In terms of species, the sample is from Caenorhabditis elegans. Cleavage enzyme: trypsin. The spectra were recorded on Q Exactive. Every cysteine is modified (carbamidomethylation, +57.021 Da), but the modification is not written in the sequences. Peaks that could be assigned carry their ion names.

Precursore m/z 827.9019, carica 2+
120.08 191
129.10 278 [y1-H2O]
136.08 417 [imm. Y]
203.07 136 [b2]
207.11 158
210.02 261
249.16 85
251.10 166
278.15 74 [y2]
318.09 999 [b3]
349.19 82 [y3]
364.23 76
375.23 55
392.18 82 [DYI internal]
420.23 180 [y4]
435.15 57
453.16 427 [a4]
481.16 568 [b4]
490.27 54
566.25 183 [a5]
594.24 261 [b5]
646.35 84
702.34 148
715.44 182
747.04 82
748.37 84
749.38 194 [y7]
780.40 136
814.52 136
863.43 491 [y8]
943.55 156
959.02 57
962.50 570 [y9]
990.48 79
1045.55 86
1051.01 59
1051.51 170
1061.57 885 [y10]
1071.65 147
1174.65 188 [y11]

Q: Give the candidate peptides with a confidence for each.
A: SDDYIVVNSLEAAMK
Confidence: 99%